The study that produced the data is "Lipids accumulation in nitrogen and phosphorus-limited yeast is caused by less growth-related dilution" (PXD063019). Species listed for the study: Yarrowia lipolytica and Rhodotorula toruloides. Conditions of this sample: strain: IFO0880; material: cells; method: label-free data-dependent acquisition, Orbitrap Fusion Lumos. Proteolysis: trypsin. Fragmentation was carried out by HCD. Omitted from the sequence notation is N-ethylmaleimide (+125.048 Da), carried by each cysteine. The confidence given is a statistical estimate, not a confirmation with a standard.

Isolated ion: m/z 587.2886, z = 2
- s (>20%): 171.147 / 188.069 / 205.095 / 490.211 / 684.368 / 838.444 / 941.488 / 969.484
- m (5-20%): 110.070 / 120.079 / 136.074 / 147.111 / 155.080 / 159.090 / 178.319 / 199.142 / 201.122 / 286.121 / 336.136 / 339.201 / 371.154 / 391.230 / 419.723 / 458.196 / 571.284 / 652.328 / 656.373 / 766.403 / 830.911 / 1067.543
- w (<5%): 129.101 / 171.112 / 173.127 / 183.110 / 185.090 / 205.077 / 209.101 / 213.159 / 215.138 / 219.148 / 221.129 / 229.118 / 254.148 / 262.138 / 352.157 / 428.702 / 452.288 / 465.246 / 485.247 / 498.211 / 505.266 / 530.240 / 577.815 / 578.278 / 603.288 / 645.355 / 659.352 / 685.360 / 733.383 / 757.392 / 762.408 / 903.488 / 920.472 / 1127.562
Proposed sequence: GREDLLPGMW - 98%
Calculated mass: 1172.5648 Da; Mass error: -1.9 ppm; Explained intensity: 62%; Bond coverage: 5 of 9; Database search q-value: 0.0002; Stretches of unproven order: G1-D4, P7-G8
Peaks accounted for:
- 205.095: y1
- 336.136: y2
- 490.211: y4
- 603.288: y5
- 458.196: b4
- 571.284: b5
- 684.368: b6
- 838.444: b8
- 419.723: b8^2+
- 969.484: b9
- 485.247: b9^2+
- 656.373: a6
- 941.488: a9
- 578.278: parent-H2O^2+
- 155.080: int(PG)
- 201.122: int(DL-CO)
- 229.118: int(DL)
- 286.121: int(PGM)
- 159.090: imm W